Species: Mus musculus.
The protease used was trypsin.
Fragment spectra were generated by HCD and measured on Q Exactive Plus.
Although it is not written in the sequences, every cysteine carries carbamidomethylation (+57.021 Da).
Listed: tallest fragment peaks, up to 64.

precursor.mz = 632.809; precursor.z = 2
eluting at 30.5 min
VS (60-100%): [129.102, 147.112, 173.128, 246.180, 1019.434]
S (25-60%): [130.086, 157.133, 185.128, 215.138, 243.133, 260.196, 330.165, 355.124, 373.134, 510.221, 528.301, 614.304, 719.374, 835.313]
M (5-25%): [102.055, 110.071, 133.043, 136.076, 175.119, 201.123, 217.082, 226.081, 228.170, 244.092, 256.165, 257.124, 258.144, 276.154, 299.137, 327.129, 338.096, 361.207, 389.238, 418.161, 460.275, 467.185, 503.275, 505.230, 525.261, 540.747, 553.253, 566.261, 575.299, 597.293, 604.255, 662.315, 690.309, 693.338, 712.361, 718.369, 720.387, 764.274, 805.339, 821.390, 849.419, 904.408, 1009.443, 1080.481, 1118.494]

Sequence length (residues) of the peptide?
11 amino acid residues.

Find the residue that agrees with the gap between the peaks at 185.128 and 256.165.
The residue mass of alanine (A) is 71.037, which matches the gap of 71.037.

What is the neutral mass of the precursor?
1263.603 Da [(m/z − 1.00728) × 2].

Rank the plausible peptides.
ALACHHDVDVK
Chance of being right: 0.99

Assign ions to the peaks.
  147.112 y1
  246.180 y2
  361.207 y3
  460.275 y4
  575.299 y5
  712.361 y6
  849.419 y7
  1009.443 y8
  505.230 y8^2
  1080.481 y9
  540.747 y9^2
  597.293 y10^2
  185.128 b2
  256.165 b3
  553.253 b5
  690.309 b6
  805.339 b7
  904.408 b8
  1019.434 b9
  510.221 b9^2
  1118.494 b10
  129.102 y1-H2O
  130.086 y1-NH3
  157.133 a2
  228.170 a3
  525.261 a5
  662.315 a6
  467.185 int(HDVD)
  110.071 imm H
  133.043 imm C(cam)

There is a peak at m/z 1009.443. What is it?
m/z: 1009.443 | Ion: y8 | Description: the last 8 residues (CHHDVDVK), charge 1+

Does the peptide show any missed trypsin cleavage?
Zero.

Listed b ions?
b2, b3, b5, b6, b7, b8, b9 and b10.